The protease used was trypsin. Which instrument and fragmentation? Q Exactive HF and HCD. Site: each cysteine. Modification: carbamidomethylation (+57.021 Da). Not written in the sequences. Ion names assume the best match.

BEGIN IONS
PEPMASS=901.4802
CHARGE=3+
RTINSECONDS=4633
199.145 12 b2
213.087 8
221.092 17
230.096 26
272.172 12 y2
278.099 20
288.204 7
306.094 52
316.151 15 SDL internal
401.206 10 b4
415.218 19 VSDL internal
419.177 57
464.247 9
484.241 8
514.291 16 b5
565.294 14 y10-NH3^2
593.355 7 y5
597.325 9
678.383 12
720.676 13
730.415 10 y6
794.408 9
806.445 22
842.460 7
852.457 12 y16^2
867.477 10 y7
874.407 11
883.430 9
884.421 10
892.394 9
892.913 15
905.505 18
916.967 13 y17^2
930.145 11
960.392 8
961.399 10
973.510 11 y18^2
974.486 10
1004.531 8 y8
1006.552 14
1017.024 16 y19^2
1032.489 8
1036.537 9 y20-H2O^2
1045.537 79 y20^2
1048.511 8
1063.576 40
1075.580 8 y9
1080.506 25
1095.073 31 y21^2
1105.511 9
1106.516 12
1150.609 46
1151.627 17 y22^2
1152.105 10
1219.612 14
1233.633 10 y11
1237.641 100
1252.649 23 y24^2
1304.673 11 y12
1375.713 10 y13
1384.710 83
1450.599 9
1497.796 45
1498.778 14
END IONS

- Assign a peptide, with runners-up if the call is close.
  VVSDLVGSLESQLAASAAHHHHLAPR
Reliability: 0.99

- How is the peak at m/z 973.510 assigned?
  That's y18^2 at m/z 973.510, in other words the last 18 residues (LESQLAASAAHHHHLAPR), charge 2+.

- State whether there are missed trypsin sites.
  None were missed.

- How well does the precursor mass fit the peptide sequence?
  Expected m/z 901.4756; deviation +5.1 ppm.